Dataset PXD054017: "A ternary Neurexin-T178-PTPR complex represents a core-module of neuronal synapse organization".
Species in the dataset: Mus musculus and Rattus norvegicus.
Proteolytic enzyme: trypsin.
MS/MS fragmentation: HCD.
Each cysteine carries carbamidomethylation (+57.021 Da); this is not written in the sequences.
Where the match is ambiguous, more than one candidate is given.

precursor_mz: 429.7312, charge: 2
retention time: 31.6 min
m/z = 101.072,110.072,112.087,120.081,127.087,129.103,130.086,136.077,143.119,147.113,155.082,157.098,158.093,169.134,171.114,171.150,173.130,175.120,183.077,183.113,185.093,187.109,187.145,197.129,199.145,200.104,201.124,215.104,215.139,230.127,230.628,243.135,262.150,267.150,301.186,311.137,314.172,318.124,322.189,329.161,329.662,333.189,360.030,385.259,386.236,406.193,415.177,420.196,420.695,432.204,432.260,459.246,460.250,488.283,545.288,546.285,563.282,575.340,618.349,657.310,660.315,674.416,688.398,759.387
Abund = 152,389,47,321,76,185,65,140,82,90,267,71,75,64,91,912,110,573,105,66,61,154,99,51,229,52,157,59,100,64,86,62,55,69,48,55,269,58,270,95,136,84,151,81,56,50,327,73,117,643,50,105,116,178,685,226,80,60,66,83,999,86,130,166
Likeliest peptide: VVDIPCR
Confidence: 99%
PTMs: only the fixed ones; Formula: C36H63N11O11S; Monoisotopic mass: 857.4429 Da; Precursor mass error: +5.7 ppm; Share of listed intensity explained: 48%; Stretches of unproven order: P5-C6
Matched peaks: 175.120 is y1 | 432.204 is y3 | 545.288 is y4 | 660.315 is y5 | 759.387 is y6 | 199.145 is b2 | 314.172 is b3 | 158.093 is y1-NH3 | 318.124 is y2-NH3 | 415.177 is y3-NH3 | 171.150 is a2 | 187.109 is int. VD-CO | 215.104 is int. VD | 112.087 is immonium R-NH3